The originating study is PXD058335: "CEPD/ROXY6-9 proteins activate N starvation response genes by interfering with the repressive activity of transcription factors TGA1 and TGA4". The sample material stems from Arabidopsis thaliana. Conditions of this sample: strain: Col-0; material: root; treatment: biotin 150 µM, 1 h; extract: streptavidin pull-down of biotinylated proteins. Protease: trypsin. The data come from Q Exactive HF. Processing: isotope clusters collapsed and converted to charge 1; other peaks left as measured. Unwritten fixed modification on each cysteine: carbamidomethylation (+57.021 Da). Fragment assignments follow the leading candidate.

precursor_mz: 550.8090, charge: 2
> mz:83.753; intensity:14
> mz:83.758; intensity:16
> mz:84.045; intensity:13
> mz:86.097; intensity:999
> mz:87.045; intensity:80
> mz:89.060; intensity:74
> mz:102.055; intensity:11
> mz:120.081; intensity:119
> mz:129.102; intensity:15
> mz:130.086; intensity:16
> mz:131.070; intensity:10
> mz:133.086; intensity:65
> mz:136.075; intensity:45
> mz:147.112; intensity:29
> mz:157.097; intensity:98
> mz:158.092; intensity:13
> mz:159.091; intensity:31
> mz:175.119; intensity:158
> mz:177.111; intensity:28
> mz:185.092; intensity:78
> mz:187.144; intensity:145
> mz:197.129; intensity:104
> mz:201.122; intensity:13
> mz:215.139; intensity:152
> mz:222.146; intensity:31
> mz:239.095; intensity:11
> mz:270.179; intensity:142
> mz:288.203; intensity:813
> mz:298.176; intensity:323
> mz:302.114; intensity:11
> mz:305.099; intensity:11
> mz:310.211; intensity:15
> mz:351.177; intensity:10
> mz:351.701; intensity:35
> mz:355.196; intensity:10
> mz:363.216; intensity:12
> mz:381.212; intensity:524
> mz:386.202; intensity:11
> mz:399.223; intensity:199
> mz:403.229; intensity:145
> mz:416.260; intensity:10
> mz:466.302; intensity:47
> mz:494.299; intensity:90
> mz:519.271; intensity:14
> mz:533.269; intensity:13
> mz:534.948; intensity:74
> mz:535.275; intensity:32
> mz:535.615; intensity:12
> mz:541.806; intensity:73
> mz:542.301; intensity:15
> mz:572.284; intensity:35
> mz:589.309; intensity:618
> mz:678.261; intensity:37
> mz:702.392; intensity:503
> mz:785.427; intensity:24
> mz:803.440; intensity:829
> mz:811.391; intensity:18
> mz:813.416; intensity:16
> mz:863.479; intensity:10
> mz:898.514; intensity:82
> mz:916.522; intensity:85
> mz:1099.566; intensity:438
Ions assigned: 86.097 = imm L/I, 157.097 = a2, 158.092 = y1-NH3, 159.091 = imm W, 175.119 = y1, 185.092 = b2, 187.144 = int. LT-CO, 197.129 = int. LT-H2O, 215.139 = int. LT, 270.179 = a3, 288.203 = y2, 298.176 = b3, 302.114 = int. WD, 351.701 = y5^2, 381.212 = b4-H2O, 386.202 = y3-NH3, 399.223 = b4, 403.229 = y3, 494.299 = b5-H2O, 541.806 = prec-H2O^2, 572.284 = y4-NH3, 589.309 = y4, 702.392 = y5, 785.427 = y6-H2O, 803.440 = y6, 813.416 = b7, 898.514 = y7-H2O, 916.522 = y7
Interpretation: (fo)-GVLTLWDLR (0.90)
PTMs: formylation on the N-terminus
Backbone bonds with an ion: 7 of 8
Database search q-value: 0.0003
Measured neutral mass: 1099.603 Da
Residues whose order the peaks leave open: G1-V2